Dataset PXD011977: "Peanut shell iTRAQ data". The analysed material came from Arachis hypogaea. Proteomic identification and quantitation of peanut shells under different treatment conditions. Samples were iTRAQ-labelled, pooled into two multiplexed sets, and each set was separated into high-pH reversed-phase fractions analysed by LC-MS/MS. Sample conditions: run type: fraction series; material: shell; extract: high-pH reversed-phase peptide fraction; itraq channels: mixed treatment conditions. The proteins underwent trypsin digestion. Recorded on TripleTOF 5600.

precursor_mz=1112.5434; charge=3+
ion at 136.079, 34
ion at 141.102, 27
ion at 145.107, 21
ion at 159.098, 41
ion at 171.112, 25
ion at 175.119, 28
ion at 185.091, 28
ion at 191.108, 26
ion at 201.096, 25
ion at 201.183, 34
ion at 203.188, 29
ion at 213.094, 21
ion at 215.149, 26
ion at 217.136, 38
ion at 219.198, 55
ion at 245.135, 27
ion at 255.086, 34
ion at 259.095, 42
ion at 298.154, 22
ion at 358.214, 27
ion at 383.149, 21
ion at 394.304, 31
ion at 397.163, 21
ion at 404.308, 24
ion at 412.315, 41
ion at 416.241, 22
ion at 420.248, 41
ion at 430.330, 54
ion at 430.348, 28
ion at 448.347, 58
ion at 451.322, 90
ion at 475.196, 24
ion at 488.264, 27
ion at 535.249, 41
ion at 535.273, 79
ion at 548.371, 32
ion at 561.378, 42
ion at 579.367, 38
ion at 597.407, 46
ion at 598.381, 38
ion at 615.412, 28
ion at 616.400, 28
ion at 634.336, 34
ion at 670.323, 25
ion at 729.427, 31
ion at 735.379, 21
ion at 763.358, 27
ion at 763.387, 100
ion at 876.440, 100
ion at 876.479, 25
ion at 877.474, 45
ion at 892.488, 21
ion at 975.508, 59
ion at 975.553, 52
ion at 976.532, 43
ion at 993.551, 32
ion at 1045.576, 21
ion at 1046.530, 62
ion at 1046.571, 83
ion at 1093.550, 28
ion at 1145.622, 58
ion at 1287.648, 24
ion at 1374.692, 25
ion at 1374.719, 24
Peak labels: {"136.079": "imm(Y)", "358.214": "internal PFI", "420.248": "b1", "451.322": "y1", "488.264": "y5-H2O²⁺", "535.273": "b2", "598.381": "y2", "634.336": "b3", "729.427": "y3", "763.387": "b4", "876.479": "b5", "892.488": "y4", "975.508": "y5-H2O", "975.553": "b6", "976.532": "y5-NH3", "993.551": "y5", "1046.571": "b7", "1145.622": "b8", "1287.648": "y7", "1374.719": "b10"}
Sequence: [iTRAQ8plex]-DDVELVAVNDPFITTDYMTYMFK[iTRAQ8plex]
Confidence: 99%
Modified residues: an iTRAQ 8-plex tag on the N-terminus and an iTRAQ 8-plex tag on K23
Calculated monoisotopic mass: 3334.6603 Da
Mass error: -15.6 ppm
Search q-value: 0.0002
Neutral mass: 3334.608 Da
Order taken from the database: N9-D10, P11-D16, Y17-M18